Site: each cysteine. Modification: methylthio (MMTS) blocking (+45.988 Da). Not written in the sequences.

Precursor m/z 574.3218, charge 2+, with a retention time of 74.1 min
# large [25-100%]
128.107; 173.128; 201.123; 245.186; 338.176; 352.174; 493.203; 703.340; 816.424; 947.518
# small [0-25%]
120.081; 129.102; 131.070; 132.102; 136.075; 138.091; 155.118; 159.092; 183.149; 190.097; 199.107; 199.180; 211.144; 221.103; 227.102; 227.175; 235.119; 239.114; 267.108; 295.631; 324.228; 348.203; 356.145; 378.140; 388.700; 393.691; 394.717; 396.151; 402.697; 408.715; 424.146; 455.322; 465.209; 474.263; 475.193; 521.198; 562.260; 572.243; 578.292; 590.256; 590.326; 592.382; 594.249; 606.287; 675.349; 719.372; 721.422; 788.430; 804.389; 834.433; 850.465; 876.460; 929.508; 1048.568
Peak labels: y1 +L = 132.102, y2 +L = 245.186, y4 +PI = 455.322, y5 +H = 592.382, y6 +E = 721.422, y7 +E = 850.465, y8 +P = 947.518, y8 2+ = 474.263, y9 +T = 1048.568, b2 +VT = 201.123, y2-H2O = 227.175, y8-H2O = 929.508, a2 = 173.128, internal-PIL = 324.228, internal-HPI = 348.203, internal-PEE = 356.145, internal-EEH-H2O = 378.140, internal-EEH = 396.151, internal-PEEH = 493.203, internal-PEEHP = 590.256, internal-PEEHPI = 703.340
Putative peptide: VTPEEHPILL
Assignment confidence: confident, 99%
Formula: C53H86N12O16
Monoisotopic mass: 1146.6285 Da
Error: +0.5 ppm
Bond coverage: 8 of 9
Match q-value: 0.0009

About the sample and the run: The sample analysed here came from Marchantia polymorpha. Proteins were cut into peptides with trypsin. Mass spectrometer: Orbitrap Exploris 480. Fragmentation method: HCD.